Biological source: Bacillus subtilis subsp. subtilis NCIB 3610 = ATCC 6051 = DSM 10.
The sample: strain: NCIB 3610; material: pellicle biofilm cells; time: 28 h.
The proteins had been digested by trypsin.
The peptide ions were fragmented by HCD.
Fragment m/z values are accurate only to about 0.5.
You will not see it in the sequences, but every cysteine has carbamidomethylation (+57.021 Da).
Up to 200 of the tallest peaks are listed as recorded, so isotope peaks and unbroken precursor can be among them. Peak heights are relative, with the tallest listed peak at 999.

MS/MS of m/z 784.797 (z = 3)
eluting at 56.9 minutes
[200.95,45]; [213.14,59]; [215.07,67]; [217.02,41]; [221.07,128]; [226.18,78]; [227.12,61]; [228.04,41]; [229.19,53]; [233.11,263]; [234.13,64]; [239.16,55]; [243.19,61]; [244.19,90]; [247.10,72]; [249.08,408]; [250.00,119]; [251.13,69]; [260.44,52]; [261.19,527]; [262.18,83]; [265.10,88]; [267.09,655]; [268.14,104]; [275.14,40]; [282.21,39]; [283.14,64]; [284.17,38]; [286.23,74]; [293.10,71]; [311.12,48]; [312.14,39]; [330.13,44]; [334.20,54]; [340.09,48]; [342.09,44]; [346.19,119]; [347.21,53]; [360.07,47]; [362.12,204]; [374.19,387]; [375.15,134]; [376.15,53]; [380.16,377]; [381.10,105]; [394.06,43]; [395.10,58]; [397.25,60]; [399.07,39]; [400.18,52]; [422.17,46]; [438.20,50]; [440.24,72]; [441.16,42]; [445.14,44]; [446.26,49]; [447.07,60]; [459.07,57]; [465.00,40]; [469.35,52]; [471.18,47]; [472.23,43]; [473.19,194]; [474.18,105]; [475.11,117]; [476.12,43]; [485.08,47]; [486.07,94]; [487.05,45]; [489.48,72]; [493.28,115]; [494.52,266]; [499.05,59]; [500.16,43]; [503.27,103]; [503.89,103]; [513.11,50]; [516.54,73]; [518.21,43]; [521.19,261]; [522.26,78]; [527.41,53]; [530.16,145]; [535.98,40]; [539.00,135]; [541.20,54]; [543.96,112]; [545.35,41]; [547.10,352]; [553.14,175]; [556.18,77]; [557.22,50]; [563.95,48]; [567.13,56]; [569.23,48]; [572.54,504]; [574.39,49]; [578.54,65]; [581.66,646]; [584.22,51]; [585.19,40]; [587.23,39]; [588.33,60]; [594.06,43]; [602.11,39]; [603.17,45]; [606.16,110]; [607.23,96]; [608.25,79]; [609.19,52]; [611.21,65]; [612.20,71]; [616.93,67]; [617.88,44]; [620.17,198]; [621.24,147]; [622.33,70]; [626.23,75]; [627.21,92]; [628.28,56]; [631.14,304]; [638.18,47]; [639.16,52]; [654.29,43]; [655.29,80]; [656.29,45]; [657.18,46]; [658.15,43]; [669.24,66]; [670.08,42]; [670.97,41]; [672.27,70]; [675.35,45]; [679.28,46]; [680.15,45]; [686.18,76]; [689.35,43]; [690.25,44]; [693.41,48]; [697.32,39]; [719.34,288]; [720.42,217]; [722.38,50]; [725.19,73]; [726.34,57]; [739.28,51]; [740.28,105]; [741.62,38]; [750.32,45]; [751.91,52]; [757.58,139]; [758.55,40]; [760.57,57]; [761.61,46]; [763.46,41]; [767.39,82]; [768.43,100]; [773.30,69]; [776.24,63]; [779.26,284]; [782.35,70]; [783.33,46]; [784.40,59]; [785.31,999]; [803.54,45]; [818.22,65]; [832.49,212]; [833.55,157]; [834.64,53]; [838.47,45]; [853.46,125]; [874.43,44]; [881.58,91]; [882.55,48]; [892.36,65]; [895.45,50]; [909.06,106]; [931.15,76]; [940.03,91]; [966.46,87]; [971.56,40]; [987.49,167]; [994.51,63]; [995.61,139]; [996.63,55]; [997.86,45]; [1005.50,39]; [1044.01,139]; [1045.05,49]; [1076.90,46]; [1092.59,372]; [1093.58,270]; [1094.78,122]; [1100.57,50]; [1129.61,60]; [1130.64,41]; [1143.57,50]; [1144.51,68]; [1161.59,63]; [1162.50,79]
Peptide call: EHILLSK[+70.0419]NVGVPYIVVFLNK
Conf.: fairly confident
Other candidates: none found
Molecular formula: C113H182N26O28
Matched intensity: 32%
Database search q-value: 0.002
From protein: Elongation factor Tu (tuf, P33166)
Neutral mass: 2351.369 Da
Identified fragments: 247.10 -> b4^2+ | 249.08 -> b2-H2O | 261.19 -> y2 | 267.09 -> b2 | 362.12 -> b3-H2O | 374.19 -> y3 | 375.15 -> y3 13C | 380.16 -> b3 | 381.10 -> b3 13C | 493.28 -> b4 | 503.27 -> y4-H2O or b8^2+ | 521.19 -> y4 | 522.26 -> y4 13C | 581.66 -> b10^2+ | 588.33 -> b5-H2O | 620.17 -> y5 | 631.14 -> b11^2+ | 675.35 -> b6-H2O | 693.41 -> b6 | 719.34 -> y6 | 832.49 -> y7 | 987.49 -> b8-H2O or y17^2+ | 995.61 -> y8 | 996.63 -> y8 13C | 1005.50 -> b8 | 1092.59 -> y9 | 1093.58 -> y9 13C | 1161.59 -> b10